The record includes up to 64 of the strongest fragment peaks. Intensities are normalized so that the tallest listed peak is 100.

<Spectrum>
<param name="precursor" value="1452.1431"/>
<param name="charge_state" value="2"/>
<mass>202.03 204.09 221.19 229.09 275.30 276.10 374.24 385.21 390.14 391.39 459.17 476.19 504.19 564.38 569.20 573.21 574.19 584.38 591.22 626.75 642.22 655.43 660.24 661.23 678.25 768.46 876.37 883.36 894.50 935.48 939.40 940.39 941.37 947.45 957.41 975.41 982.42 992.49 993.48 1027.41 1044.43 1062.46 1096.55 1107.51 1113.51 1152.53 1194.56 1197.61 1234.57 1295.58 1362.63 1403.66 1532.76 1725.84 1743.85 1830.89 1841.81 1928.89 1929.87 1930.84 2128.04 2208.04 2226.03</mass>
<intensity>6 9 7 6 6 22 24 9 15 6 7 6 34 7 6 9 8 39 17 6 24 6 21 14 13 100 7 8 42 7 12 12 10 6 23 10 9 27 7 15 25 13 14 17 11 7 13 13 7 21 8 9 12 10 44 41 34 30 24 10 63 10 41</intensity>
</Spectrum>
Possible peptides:
1) M(ox)QNNSSPSISPNTSFTSDGS(ph)PSPLGGIK | 0.98
PTMs: oxidation on M1 and phosphorylation on S20; Intensity explained: 76%; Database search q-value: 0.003; From protein: 5'-3' exoribonuclease 2 (XRN2, Q9H0D6); Taxon: Homo sapiens; Residues the ladder does not order: M1-Q2, P7-I9, P11-F15, P21-S22, P23-L24, G25-K28
Explained peaks: 374.24 (y4) | 584.38 (y6) | 768.46 (y8) | 935.48 (y9) | 992.49 (y10) | 1107.51 (y11) | 1194.56 (y12) | 1295.58 (y13) | 1841.81 (y18) | 1928.89 (y19) | 2226.03 (y22) | 1113.51 (y22^2+) | 276.10 (b2) | 390.14 (b3) | 504.19 (b4) | 591.22 (b5) | 678.25 (b6) | 975.41 (b9) | 1062.46 (b10) | 894.50 (y10-H3PO4) | 1096.55 (y12-H3PO4) | 1197.61 (y13-H3PO4) | 1532.76 (y16-H3PO4) | 1743.85 (y18-H3PO4) | 1830.89 (y19-H3PO4) | 2128.04 (y22-H3PO4) | 2208.04 (y22-H2O) | 573.21 (b5-H2O) | 574.19 (b5-NH3) | 660.24 (b6-H2O) | 661.23 (b6-NH3) | 957.41 (b9-H2O) | 1044.43 (b10-H2O) | 476.19 (a4) | 229.09 (NN internal)

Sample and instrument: Species sampled: Homo sapiens. Proteolysis was carried out with trypsin. The instrument in this experiment was Q Exactive HF-X. Where isotope peaks gave a fragment's charge, it was converted to its singly charged m/z.